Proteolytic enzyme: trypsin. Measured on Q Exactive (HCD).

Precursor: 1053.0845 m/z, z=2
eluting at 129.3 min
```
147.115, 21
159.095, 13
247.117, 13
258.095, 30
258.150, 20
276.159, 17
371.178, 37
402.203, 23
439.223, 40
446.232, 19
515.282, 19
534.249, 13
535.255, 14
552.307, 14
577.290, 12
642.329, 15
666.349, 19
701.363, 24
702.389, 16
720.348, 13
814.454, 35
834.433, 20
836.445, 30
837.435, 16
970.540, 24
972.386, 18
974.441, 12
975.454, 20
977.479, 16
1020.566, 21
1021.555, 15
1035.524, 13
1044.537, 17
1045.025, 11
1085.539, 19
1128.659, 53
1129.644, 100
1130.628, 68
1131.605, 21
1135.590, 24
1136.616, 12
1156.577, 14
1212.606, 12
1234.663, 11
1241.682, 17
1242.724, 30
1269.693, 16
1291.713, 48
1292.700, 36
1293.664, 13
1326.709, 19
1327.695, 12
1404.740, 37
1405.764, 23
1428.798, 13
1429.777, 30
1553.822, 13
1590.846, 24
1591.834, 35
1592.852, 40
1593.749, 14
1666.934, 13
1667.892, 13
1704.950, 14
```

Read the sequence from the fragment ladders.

The precursor has m/z 1053.0845 and charge 2+, which gives a neutral mass of 2104.154 Da.

y ladder, starting at 19.018 for water plus a proton, read from the C-terminus:
y1 147.115: +128.097 = K
y2 276.159: +129.044 = E
y3 439.223: +163.064 = Y
y4 552.307: +113.084 = L/I
y5 666.349: +114.042 = N
y7 836.445: +170.096 = a gap consistent with A + V, or G + L/I
y9 1020.566: +184.121 = a gap consistent with A + L/I
y10 1135.590: +115.024 = D
y11 1234.663: +99.073 = V
y? 1590.846: +356.183 = unidentified residues
Difference between MH+ and the last y ion: 514.32 = unidentified residues

b series read N-terminus first; origin at a proton (1.007):
b? 402.203: +401.196 = unidentified residues
b? 515.282: +113.079 = L/I
b? 701.363: +186.081 = W
b? 814.454: +113.091 = L/I
b? 970.540: +156.086 = a gap consistent with R, or G + V
b? 1269.693: +299.153 = a gap consistent with L/I + W
b? 1326.709: +57.016 = G
b? 1553.822: +227.113 = a gap consistent with L/I + N, or Q + V

b 814.454 plus y 1234.663 differs from the neutral mass plus two protons by 57.05 = G
b 1326.709 plus y 666.349 differs from the neutral mass plus two protons by 113.11 = L/I

These steps get as far as (401.196 Da)LWLGVD(184.121 Da)GLNLYEK, leaving the gaps open. Any L could be I.

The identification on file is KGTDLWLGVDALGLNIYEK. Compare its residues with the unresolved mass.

- KGTD: calculated 401.191, observed 401.196
- AL: calculated 184.121, observed 184.121
Total: 2104.120 Da calculated, 2104.154 Da from the precursor.

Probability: 0.99
Assigned peaks: 147.12 = y1, 258.15 = y2-H2O, 276.16 = y2, 402.20 = b4, 439.22 = y3, 515.28 = b5, 552.31 = y4, 666.35 = y5, 701.36 = b6, 814.45 = b7, 836.45 = y7, 970.54 = b9, 1020.57 = y9, 1044.54 = precursor-NH3²⁺, 1135.59 = y10, 1156.58 = b11, 1234.66 = y11, 1269.69 = b12, 1291.71 = y12, 1326.71 = b13, 1553.82 = b15, 1590.85 = y14, 1666.93 = b16